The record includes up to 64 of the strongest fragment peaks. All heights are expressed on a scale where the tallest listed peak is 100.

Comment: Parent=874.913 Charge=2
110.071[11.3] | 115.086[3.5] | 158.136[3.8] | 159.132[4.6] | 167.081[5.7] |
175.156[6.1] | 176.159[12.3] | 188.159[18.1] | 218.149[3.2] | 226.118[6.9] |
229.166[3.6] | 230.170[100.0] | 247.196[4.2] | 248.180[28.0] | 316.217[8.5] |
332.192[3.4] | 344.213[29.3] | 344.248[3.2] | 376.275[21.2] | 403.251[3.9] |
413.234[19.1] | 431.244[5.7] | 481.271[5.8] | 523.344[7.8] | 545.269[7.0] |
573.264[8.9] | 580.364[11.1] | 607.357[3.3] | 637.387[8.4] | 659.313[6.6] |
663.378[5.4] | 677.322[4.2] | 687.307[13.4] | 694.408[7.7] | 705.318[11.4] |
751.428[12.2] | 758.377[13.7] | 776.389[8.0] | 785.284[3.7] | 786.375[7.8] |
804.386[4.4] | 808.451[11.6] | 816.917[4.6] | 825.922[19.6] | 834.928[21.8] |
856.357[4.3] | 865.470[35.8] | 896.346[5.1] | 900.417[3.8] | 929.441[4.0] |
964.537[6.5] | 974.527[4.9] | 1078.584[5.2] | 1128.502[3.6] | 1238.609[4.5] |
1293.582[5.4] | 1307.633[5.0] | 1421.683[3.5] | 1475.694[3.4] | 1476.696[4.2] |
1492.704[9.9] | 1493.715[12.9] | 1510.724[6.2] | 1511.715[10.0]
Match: (+229.16)-NS(+79.97)C(+57.02)NVGGGGGGFK(+229.16)
Probability: 0.99
Chemical formula: C64[13C]8H116N19[15N]2O25PS; Calculated monoisotopic mass: 1747.8119 Da; Bond coverage: 12 of 12; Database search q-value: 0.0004; Source protein: 7SK snRNA methylphosphate capping enzyme (MEPCE, Q7L2J0); Location: 151-163; Organism: Homo sapiens; Precursor neutral mass: 1747.811 Da
Peaks accounted for: 230.170 intact tag, 865.470 y(8), 344.213 b(1), 376.275 y(1), 825.922 prec-98^2, 413.234 b(2)-98, 687.307 b(4)-98, 751.428 y(6), 808.451 y(7), 580.364 y(3), 573.264 b(3)-98, 316.217 a(1), 637.387 y(4), 523.344 y(2), 786.375 b(5)-98, 694.408 y(5), 964.537 y(9), 1078.584 y(10), 1307.633 y(12)-98, 1238.609 y(11), 900.417 b(7)-98, 785.284 b(4), 1128.502 b(11)-98

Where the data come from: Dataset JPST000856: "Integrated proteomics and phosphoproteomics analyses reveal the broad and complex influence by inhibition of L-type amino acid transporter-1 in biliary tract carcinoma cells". Species of origin: Homo sapiens. Conditions of this sample: strain: KKU-213; material: biliary tract cancer cells; extract: IMAC phosphopeptide enrichment. The proteins underwent trypsin digestion. Which instrument? Q Exactive.